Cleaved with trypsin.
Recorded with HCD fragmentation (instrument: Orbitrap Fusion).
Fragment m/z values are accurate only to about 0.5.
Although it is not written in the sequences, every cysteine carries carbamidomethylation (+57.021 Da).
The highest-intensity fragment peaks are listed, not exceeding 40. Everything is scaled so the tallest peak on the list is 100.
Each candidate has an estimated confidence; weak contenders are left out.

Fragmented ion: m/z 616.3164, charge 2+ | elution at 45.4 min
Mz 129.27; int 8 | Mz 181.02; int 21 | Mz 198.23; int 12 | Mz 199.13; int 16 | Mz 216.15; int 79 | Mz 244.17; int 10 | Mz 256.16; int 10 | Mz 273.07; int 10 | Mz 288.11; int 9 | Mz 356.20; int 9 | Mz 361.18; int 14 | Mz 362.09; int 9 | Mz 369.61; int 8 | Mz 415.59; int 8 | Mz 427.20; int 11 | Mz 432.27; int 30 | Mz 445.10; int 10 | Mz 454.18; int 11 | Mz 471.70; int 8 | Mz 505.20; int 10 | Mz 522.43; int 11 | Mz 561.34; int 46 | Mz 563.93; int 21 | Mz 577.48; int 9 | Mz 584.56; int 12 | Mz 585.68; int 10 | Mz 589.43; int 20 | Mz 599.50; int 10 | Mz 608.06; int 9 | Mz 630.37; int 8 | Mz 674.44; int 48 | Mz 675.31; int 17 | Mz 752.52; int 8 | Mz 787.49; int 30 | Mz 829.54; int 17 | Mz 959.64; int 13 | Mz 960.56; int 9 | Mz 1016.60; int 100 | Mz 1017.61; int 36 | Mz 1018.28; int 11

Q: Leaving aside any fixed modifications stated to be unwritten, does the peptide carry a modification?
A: No.

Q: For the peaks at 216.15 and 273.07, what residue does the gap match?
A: The distance between the peaks is 56.92, which fits the residue mass of glycine (G), 57.02.

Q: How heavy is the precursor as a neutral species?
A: A neutral mass of 1230.618 Da follows from (m/z − 1.00728) × 2.

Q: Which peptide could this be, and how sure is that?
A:
- SQGGDLLEASVR, 0.99

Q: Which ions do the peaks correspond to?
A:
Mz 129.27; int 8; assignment n/a | Mz 181.02; int 21; assignment n/a | Mz 198.23; int 12; assignment b2-H2O | Mz 199.13; int 16; assignment b2-NH3 | Mz 216.15; int 79; assignment b2 | Mz 244.17; int 10; assignment n/a | Mz 256.16; int 10; assignment b3-NH3 | Mz 273.07; int 10; assignment b3 | Mz 288.11; int 9; assignment n/a | Mz 356.20; int 9; assignment n/a | Mz 361.18; int 14; assignment y3 | Mz 362.09; int 9; assignment n/a | Mz 369.61; int 8; assignment n/a | Mz 415.59; int 8; assignment n/a | Mz 427.20; int 11; assignment b5-H2O | Mz 432.27; int 30; assignment y4 | Mz 445.10; int 10; assignment b5 | Mz 454.18; int 11; assignment n/a | Mz 471.70; int 8; assignment n/a | Mz 505.20; int 10; assignment n/a | Mz 522.43; int 11; assignment n/a | Mz 561.34; int 46; assignment y5 | Mz 563.93; int 21; assignment n/a | Mz 577.48; int 9; assignment n/a | Mz 584.56; int 12; assignment n/a | Mz 585.68; int 10; assignment n/a | Mz 589.43; int 20; assignment n/a | Mz 599.50; int 10; assignment n/a | Mz 608.06; int 9; assignment n/a | Mz 630.37; int 8; assignment n/a | Mz 674.44; int 48; assignment y6 | Mz 675.31; int 17; assignment y6 isotope | Mz 752.52; int 8; assignment n/a | Mz 787.49; int 30; assignment y7 | Mz 829.54; int 17; assignment n/a | Mz 959.64; int 13; assignment y9 | Mz 960.56; int 9; assignment y9 isotope | Mz 1016.60; int 100; assignment y10 | Mz 1017.61; int 36; assignment y10 isotope | Mz 1018.28; int 11; assignment n/a

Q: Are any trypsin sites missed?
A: Missed sites: 0.

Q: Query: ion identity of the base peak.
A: m/z 1016.60 represents y10, namely the last 10 residues (GGDLLEASVR), charge 1+.